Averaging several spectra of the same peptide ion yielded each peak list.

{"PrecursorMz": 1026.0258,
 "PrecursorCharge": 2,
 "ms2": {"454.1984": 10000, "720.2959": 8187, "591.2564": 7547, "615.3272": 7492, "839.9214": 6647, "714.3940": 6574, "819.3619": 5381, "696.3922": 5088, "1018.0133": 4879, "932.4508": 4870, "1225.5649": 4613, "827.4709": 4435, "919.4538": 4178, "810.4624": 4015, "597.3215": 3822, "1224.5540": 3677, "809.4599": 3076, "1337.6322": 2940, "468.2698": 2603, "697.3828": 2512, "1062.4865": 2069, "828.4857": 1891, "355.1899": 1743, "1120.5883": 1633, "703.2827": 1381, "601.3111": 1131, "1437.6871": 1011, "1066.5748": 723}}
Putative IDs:
- TLSALEVLYELVEHPHSN, secure
Modifications: none | Chemical formula: C92H143N23O30 | Monoisotopic mass: 2050.0371 Da | Share of listed intensity explained: 79% | Stretches of unproven order: T1-A4, L5-E6, Y9-E10, P15-N18
Fragment ions:
454.1984	y_4+
591.2564	y_5+
720.2959	y_6+
819.3619	y_7+
932.4508	y_8+
1224.5540	y_10+
1337.6322	y_11+
839.9214	y_14++
615.3272	b_6+
714.3940	b_7+
827.4709	b_8+
355.1899	b_4-H2O+
468.2698	b_5-H2O+
597.3215	b_6-H2O+
696.3922	b_7-H2O+
809.4599	b_8-H2O+
828.4857	b_8+ isotope
1225.5649	y_10+ isotope

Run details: Biological source: Zea mays. Dissociation method: CID.